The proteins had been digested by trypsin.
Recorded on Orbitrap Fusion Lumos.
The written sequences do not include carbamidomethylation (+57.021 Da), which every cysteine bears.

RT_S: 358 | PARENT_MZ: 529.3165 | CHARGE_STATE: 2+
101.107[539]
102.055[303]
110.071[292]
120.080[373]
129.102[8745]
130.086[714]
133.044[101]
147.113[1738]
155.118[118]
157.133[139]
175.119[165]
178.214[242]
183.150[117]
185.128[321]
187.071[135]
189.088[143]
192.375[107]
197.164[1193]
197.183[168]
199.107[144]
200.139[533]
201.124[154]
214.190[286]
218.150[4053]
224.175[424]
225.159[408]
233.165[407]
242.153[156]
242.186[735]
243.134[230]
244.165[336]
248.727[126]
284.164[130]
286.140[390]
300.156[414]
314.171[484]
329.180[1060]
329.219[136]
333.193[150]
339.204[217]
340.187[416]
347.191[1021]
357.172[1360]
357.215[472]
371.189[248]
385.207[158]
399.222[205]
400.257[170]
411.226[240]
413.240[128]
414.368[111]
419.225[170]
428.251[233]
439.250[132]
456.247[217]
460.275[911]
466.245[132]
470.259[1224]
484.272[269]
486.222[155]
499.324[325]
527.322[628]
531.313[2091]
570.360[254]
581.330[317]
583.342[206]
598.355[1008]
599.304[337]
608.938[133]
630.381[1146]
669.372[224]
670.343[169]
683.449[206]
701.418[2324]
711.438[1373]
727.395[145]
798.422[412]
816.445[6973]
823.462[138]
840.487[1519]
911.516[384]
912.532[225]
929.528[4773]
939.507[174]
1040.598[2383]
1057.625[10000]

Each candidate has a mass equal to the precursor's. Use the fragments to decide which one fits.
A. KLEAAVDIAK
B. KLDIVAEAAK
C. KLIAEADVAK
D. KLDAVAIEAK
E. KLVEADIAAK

D, i.e. KLDAVAIEAK. Match counts for b and y ions: 8 for A, 9 for B, 7 for C, 17 for D and 7 for E.

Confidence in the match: confident, 99%
Annotated peaks: y1+ (147.11); y2+ (218.15); y3+ (347.19); y4+ (460.28); y5+ (531.31); y6+ (630.38); y7+ (701.42); y8+ (816.45); y9+ (929.53); b2+ (242.19); b3+ (357.22); b4+ (428.25); b5+ (527.32); b6+ (598.36); b7+ (711.44); b8+ (840.49); b9+ (911.52); y1-H2O+ (129.10); y1-NH3+ (130.09); y2-H2O+ (200.14); y2-NH3+ (201.12); y3-H2O+ (329.18); b2-H2O+ (224.18); b2-NH3+ (225.16); b3-H2O+ (339.20); b3-NH3+ (340.19); b4-NH3+ (411.23); b6-NH3+ (581.33); b8-NH3+ (823.46); a1+ (101.11); a2+ (214.19); a3+ (329.22); a4+ (400.26); a5+ (499.32); a6+ (570.36); p+ (1057.63); AI-CO internal (157.13); AI internal (185.13); DA internal (187.07); IE internal (243.13); DAV internal (286.14); LDA internal (300.16); AIE internal (314.17); AIEA internal (385.21); LDAV internal (399.22); VAIE internal (413.24); immonium E (102.06)